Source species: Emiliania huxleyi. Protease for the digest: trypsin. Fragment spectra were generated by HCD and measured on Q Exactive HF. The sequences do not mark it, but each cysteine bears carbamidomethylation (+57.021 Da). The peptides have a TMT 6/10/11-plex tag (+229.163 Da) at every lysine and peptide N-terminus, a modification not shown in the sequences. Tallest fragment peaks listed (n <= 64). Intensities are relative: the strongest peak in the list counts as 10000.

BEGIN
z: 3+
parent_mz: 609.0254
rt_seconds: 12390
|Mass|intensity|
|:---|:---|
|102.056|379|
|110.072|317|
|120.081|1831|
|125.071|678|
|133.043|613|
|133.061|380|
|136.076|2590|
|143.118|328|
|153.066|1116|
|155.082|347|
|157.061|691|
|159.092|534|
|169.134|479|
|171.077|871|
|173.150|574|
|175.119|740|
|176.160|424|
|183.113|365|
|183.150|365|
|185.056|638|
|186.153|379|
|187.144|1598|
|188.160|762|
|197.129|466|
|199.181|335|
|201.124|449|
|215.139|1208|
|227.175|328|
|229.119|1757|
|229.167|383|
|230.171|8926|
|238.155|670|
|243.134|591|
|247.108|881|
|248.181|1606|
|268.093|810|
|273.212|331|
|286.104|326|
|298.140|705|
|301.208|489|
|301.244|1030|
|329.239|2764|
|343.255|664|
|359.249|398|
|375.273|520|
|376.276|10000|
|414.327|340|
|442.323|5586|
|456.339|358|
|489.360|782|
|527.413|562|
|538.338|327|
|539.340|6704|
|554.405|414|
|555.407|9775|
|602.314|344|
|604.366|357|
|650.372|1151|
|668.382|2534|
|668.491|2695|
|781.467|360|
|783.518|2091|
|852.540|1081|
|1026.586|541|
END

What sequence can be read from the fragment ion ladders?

Precursor record: m/z 609.0254 | charge 3+ | neutral mass 1824.054 Da.

y ions read from the C-terminal end; the starting point is water plus a proton (19.018):
y1 376.276: +357.258 = K(+229.16)
y2 539.340: +163.064 = Y
y3 668.382: +129.042 = E
y4 781.467: +113.085 = L/I
Whole peptide (MH+) minus the last y ion: 1043.59 = a stretch of undetermined residues

b series, N-terminal residue first, counted from a proton (1.007):
b1 329.239: +328.232 = V with the terminal +229.16
b2 442.323: +113.084 = L/I
b3 555.407: +113.084 = L/I
b4 668.491: +113.084 = L/I
b5 783.518: +115.027 = D

b 783.518 plus y 781.467 differs from the neutral mass plus two protons by 261.08 = a mass that would fit C(+57.02) + T, or M(+15.99) + N

That gives VLLLD[gap 261.08]LEYK; these steps do not settle the rest. Mass does not tell L from I, so L stands for either.

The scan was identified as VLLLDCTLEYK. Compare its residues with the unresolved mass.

C[Carbamidomethyl]T accounts for the 261.08 gap (calc. 261.078).
Calculated mass 1824.047 Da; observed 1824.054 Da.

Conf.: high, 99%
Fragment annotation:
102.056: E immonium
133.043: C(cam) immonium
136.076: Y immonium
187.144: int. TL-CO
197.129: int. TL-H2O
199.181: int. LL-CO
201.124: int. LD-CO
215.139: int. TL
227.175: int. LL
229.119: int. LD
230.171: tag ion
243.134: int. LE
301.244: a1+
329.239: b1+
359.249: y1-NH3+
376.276: y1+
414.327: a2+
442.323: b2+
527.413: a3+
539.340: y2+
555.407: b3+
650.372: y3-H2O+
668.382: y3+
668.491: b4+
781.467: y4+
783.518: b5+
1026.586: b7-H2O+